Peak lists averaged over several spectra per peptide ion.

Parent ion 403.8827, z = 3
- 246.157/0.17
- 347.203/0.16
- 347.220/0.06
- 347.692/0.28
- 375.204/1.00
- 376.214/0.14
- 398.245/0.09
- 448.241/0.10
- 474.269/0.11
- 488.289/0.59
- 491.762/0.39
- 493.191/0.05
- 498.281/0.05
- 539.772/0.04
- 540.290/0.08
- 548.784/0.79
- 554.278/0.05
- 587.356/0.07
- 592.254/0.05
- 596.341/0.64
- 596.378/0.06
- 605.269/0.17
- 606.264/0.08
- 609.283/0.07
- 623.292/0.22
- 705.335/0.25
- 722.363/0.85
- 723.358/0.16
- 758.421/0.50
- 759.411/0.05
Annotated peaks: 375.204 is y3, 722.363 is b7, 548.784 is y10++, 488.289 is y4, 758.421 is y7, 491.762 is y9++, 705.335 is b7-NH3, 623.292 is b6, 246.157 is y2, 723.358 is b7 M+1, 376.214 is y3 M+1, 448.241 is y8++, 606.264 is b6-NH3, 587.356 is y5, 539.772 is y10-H2O++
Best hit: LNSHGNVIEAR (prob. 99%)
Monoisotopic mass: 1208.6262 Da
Share of listed intensity explained: 73%
Backbone bonds with an ion: 8 of 10

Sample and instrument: Species of origin: Zea mays. Fragmented by CID.